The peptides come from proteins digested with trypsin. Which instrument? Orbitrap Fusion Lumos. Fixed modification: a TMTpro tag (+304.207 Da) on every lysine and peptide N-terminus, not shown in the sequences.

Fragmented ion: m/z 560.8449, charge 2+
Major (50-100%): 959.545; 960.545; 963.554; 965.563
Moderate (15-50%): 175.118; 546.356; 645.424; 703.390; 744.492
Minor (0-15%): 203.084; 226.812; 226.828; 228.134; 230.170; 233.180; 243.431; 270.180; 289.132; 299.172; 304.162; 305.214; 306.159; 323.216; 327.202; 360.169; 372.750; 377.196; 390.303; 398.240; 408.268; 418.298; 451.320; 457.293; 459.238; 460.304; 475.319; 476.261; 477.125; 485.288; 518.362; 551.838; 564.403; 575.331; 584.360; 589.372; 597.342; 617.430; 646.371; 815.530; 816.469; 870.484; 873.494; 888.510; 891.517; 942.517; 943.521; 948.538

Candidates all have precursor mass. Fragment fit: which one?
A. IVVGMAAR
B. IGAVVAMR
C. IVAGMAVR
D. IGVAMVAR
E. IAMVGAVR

The answer is B.

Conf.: 99%
Marked peaks: 175.12 -> y1, 228.13 -> int GAV, 270.18 -> int AVV, 289.13 -> y2-NH3, 305.21 -> intact tag, 306.16 -> y2, 327.20 -> int GAVV, 360.17 -> y3-NH3, 377.20 -> y3, 390.30 -> a1, 418.30 -> b1, 459.24 -> y4-NH3, 475.32 -> b2, 476.26 -> y4, 518.36 -> a3, 546.36 -> b3, 551.84 -> precursor-H2O^2, 575.33 -> y5, 617.43 -> a4, 645.42 -> b4, 646.37 -> y6, 703.39 -> y7, 744.49 -> b5, 815.53 -> b6